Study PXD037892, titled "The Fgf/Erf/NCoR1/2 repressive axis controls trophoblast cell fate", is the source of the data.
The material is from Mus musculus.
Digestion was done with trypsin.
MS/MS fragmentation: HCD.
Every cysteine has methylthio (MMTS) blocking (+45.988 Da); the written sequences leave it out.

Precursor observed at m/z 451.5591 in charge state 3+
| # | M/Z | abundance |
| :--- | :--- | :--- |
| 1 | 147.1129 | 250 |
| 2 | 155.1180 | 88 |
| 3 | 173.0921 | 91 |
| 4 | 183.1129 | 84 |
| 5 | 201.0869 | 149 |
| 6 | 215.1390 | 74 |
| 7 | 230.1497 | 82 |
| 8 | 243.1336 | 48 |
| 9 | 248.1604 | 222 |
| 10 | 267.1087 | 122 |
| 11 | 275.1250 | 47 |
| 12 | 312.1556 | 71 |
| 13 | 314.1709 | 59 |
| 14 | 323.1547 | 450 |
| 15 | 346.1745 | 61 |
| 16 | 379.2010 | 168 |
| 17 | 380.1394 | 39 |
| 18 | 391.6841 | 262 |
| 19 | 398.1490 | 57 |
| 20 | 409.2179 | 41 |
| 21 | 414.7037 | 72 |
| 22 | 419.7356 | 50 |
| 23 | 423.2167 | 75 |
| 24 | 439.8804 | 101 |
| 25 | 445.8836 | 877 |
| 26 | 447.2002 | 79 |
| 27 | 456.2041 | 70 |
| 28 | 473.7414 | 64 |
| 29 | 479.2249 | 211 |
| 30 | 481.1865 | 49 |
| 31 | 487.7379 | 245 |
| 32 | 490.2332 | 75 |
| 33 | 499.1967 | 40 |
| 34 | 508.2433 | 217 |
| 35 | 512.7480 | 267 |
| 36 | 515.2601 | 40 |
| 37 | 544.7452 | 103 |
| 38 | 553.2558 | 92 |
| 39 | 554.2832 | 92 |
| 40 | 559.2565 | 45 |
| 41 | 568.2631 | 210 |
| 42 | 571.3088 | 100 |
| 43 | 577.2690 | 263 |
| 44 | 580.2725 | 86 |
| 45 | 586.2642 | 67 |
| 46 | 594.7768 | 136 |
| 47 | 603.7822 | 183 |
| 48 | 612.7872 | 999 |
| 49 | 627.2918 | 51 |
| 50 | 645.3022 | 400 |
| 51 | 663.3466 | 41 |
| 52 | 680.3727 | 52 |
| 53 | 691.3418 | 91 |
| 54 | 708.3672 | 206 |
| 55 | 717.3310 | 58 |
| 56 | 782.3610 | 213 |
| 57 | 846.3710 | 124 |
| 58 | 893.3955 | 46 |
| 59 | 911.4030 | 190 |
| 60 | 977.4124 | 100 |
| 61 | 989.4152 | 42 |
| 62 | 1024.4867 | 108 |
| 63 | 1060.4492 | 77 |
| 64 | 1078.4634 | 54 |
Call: KAEIEHHEMTK
Est. probability: 99%
Other candidates: none
Modified residues: none; Molecular formula: C57H93N17O19S; Theoretical neutral mass: 1351.6554 Da; Error: +0.0 ppm; Intensity explained: 88%; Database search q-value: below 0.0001; Organism: Mus musculus
Fragment ions: y1 at 147.1129; y2 at 248.1604; y3 at 379.2010; y4 at 508.2433; y5 at 645.3022; y5(2+) at 323.1547; y6 at 782.3610; y6(2+) at 391.6841; y7 at 911.4030; y7(2+) at 456.2041; y8 at 1024.4867; y8(2+) at 512.7480; y9(2+) at 577.2690; y10(2+) at 612.7872; b5 at 571.3088; b6 at 708.3672; b7(2+) at 423.2167; b8(2+) at 487.7379; b9(2+) at 553.2558; b10(2+) at 603.7822; y2-H2O at 230.1497; y4-H2O at 490.2332; y5-H2O at 627.2918; y7-H2O at 893.3955; y7-H2O(2+) at 447.2002; y9-H2O(2+) at 568.2631; b2-NH3 at 183.1129; b3-NH3 at 312.1556; b5-NH3 at 554.2832; b6-NH3 at 691.3418; b6-NH3(2+) at 346.1745; b7-NH3(2+) at 414.7037; b8-NH3(2+) at 479.2249; b9-NH3(2+) at 544.7452; b10-H2O(2+) at 594.7768; a6 at 680.3727; precursor-NH3(3+) at 445.8836; internal-AE-CO at 173.0921; internal-AE at 201.0869; internal-EI-CO at 215.1390; internal-EI at 243.1336; internal-EH at 267.1087; internal-HH at 275.1250; internal-AEI at 314.1709; internal-HEM-H2O at 380.1394; internal-HEM at 398.1490; internal-HEMT at 499.1967